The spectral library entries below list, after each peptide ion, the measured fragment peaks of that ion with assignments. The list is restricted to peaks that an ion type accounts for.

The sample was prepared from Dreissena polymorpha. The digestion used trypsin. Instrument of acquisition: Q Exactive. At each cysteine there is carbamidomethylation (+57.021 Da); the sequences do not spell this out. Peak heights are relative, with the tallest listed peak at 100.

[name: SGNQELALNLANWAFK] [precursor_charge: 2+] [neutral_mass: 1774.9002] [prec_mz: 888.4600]
• peak(129.102, 38.7) <y1-H2O+>
• peak(130.087, 18.4) <y1-NH3+>
• peak(145.061, 24.3) <b2+>
• peak(147.113, 32.9) <y1+>
• peak(159.092, 15.3) <immonium W>
• peak(228.133, 16.7) <internal LN>
• peak(240.097, 15.2) <internal QE-H2O>
• peak(243.108, 26.7) <internal NQ>
• peak(258.109, 21.9) <internal QE>
• peak(259.103, 42.6) <b3+>
• peak(294.181, 50.8) <y2+>
• peak(299.172, 20.2) <internal ALN>
• peak(301.127, 11.8) <internal NW>
• peak(365.218, 41.1) <y3+>
• peak(370.136, 26.3) <b4-NH3+>
• peak(371.191, 15.2) <internal QEL>
• peak(387.164, 29.0) <b4+>
• peak(498.196, 16.1) <b5-H2O+>
• peak(499.177, 34.9) <b5-NH3+>
• peak(516.205, 32.7) <b5+>
• peak(551.300, 55.0) <y4+>
• peak(612.261, 15.8) <b6-NH3+>
• peak(665.344, 44.2) <y5+>
• peak(682.316, 15.0) <b7-H2O+>
• peak(736.378, 47.7) <y6+>
• peak(849.459, 38.0) <y7+>
• peak(879.444, 11.2) <precursor-H2O++>
• peak(963.507, 76.9) <y8+>
• peak(1076.589, 82.6) <y9+>
• peak(1147.626, 100.0) <y10+>
• peak(1260.712, 62.1) <y11+>
• peak(1389.756, 27.0) <y12+>
//
Conf.: very high, 99%

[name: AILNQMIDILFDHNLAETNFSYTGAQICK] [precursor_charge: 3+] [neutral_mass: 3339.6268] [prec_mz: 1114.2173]
• peak(298.211, 25.3) <b3+>
• peak(307.143, 33.4) <y2+>
• peak(356.191, 23.1) <internal LNQ>
• peak(374.151, 23.6) <internal NQM>
• peak(420.229, 27.0) <y3+>
• peak(523.290, 19.7) <b5-NH3+>
• peak(548.284, 24.6) <y4+>
• peak(671.355, 21.4) <b6+>
• peak(676.341, 70.6) <y6+>
• peak(777.393, 81.3) <y7+>
• peak(940.459, 73.4) <y8+>
• peak(1026.472, 65.6) <y18-NH3++>
• peak(1027.483, 100.0) <y9+>
• peak(1174.560, 54.1) <y10+>
• peak(1288.595, 27.9) <y11+>
• peak(1289.604, 29.9) <y11+ isotope>
• peak(1389.638, 29.5) <y12+>
• peak(1518.697, 29.8) <y13+>
• peak(1519.702, 32.0) <y13+ isotope>
• peak(1589.744, 26.8) <y14+>
//
Conf.: very high, 99%